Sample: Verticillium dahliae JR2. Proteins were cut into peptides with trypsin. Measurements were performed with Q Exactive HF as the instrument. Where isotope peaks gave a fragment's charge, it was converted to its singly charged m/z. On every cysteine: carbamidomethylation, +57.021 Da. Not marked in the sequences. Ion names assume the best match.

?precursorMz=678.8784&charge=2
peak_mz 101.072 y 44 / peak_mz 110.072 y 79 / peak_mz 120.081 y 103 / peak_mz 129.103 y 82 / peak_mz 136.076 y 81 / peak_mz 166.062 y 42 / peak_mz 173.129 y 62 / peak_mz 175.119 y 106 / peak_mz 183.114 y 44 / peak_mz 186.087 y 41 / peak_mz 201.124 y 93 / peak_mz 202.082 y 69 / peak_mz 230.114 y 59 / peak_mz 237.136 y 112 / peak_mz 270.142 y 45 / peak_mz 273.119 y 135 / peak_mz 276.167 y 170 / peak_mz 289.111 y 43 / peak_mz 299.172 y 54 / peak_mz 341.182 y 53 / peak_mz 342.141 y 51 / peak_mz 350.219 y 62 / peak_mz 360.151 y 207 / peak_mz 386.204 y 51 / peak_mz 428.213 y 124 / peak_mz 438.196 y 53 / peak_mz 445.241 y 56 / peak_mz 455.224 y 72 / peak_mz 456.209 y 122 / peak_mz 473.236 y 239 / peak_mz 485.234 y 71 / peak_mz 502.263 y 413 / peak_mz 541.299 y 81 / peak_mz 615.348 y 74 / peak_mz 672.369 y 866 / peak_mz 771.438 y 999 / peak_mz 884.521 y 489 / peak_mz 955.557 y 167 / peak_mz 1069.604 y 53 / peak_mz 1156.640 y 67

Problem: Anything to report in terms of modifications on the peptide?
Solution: No, there is none to report.

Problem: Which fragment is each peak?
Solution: 175.12 y1+ +R | 276.17 y2+ +T | 502.26 y4+ +PE | 615.35 y5+ +L | 672.37 y6+ +G | 771.44 y7+ +V | 884.52 y8+ +I | 955.56 y9+ +A | 1069.60 y10+ +N | 1156.64 y11+ +S | 201.12 b2+ +LS | 473.24 b5+ +SNA | 485.23 y4-NH3+ | 183.11 b2-H2O+ | 270.14 b3-H2O+ | 455.22 b5-H2O+ | 456.21 b5-NH3+ | 173.13 a2+ | 445.24 a5+ | 186.09 internal-NA | 202.08 internal-SN | 273.12 internal-SNA | 299.17 internal-NAI | 360.15 internal-SSNA | 386.20 internal-SNAI

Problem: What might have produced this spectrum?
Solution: LSSNAIVGLPETR
Conf.: 0.99

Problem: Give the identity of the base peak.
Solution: It is y7+ at m/z 771.438: the last 7 residues (VGLPETR), charge 1+.